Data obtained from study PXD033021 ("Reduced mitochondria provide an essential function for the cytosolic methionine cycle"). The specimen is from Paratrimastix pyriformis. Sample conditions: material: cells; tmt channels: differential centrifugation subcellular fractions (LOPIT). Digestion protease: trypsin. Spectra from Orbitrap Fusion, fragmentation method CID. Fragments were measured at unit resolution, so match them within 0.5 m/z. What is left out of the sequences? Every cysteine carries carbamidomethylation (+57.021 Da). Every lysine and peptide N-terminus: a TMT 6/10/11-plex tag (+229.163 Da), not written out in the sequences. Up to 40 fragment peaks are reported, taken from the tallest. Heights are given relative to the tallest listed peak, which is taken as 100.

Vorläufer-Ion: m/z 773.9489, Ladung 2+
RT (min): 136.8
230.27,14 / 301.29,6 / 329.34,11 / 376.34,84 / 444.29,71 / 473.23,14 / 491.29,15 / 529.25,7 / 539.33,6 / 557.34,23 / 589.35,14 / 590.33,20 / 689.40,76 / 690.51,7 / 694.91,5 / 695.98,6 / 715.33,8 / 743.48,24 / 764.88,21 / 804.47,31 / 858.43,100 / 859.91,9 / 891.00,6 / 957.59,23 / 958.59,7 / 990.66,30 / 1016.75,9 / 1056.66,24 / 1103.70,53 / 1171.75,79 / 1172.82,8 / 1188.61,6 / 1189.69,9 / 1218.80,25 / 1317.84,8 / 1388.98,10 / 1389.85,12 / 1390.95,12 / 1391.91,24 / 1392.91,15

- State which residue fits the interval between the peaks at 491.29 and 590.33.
  A residue mass of 99.07, that of valine (V), matches the observed gap of 99.04.

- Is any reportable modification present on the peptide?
  No, none.

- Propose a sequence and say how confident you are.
  VDLWDVVDK
Posterior probability: 0.99

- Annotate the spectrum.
  301.29 (a1), 329.34 (b1), 376.34 (y1), 444.29 (b2), 473.23 (y2-18), 491.29 (y2), 529.25 (a3), 539.33 (b3-18), 557.34 (b3), 590.33 (y3), 689.40 (y4), 690.51 (y4 iso1), 743.48 (b4), 764.88 (prec-18(2+)), 804.47 (y5), 858.43 (b5), 957.59 (b6), 958.59 (b6 iso1), 990.66 (y6), 1056.66 (b7), 1103.70 (y7), 1171.75 (b8), 1172.82 (b8 iso1), 1218.80 (y8)